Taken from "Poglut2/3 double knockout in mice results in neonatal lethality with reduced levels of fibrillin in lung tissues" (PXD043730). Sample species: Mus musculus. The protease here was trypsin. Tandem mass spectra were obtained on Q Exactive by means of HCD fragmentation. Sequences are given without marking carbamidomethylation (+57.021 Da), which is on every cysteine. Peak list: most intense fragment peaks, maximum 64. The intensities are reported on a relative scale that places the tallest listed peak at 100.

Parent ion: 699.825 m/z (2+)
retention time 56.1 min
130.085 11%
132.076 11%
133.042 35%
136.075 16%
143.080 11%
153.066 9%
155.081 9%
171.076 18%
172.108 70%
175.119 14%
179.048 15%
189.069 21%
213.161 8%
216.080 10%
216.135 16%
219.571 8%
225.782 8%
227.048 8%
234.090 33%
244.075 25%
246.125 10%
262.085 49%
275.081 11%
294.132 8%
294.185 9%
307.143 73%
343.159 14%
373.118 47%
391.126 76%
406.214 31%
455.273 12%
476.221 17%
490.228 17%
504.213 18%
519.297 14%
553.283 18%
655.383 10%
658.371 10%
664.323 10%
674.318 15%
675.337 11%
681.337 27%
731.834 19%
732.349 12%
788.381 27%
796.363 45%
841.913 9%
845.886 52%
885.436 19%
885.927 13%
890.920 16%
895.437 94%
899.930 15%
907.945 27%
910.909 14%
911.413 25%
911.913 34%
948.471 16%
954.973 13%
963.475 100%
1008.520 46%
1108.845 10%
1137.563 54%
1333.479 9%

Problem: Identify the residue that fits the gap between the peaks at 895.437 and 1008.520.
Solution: The separation is 113.083, consistent with leucine or isoleucine (L/I) at residue mass 113.084.

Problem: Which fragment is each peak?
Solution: 130.09 = y(1)-NH3, 133.04 = a(1), 213.16 = internal IV, 234.09 = a(2), 244.08 = b(2)-H2O, 262.09 = b(2), 307.14 = y(2), 343.16 = internal VDQ, 373.12 = b(3)-H2O, 391.13 = b(3), 406.21 = y(3), 476.22 = a(4), 490.23 = internal VDQF, 504.21 = b(4), 553.28 = y(4), 664.32 = y(5)-NH3, 681.34 = y(5), 796.36 = y(6), 895.44 = y(7), 1008.52 = y(8), 1137.56 = y(9)

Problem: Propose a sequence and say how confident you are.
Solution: CTEIVDQFVCK
Est. probability: 99%